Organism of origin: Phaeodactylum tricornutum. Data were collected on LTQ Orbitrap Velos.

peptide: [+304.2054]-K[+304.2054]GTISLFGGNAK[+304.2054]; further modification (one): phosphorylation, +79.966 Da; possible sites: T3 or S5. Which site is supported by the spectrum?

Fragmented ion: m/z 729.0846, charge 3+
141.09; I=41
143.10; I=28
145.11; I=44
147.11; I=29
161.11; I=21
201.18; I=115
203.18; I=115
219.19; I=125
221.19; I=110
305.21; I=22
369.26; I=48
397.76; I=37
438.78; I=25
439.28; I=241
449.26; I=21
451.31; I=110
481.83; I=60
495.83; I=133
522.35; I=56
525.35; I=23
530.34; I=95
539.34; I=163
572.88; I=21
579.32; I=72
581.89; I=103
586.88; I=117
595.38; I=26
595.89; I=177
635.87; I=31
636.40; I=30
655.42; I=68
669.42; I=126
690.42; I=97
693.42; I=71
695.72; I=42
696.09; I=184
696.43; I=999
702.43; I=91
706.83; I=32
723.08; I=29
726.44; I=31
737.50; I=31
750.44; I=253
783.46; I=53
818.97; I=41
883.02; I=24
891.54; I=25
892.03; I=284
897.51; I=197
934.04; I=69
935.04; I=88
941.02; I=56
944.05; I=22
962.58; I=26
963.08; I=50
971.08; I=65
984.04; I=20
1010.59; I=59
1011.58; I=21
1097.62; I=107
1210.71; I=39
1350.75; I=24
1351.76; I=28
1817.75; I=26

Compatible with y8 at 1097.62 and y9 at 1210.71: T3. Not compatible: S5. The modification is placed on T3, which gives [+304.2054]-K[+304.2054]GT[+79.9663]ISLFGGNAK[+304.2054].

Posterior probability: 99%
Peak annotations:
305.21  tag ion
369.26  b1++
397.76  b2++
439.28  b3-H3PO4++
449.26  y6++
451.31  y1
495.83  b4-H3PO4++
522.35  y2
539.34  b5-H3PO4++
579.32  b5-H2O++
595.89  b6-H3PO4++
635.87  b6-H2O++
636.40  y3
669.42  b7-H3PO4++
693.42  y4
696.43  p-H3PO4+++
723.08  p-H2O+++
726.44  b9-H3PO4++
737.50  b1
750.44  y5
783.46  b10-H3PO4++
818.97  b11-H3PO4++
897.51  y6
1010.59  y7
1011.58  y7 isotope
1097.62  y8
1210.71  y9
1350.75  y11-H3PO4
1351.76  y11-H3PO4 isotope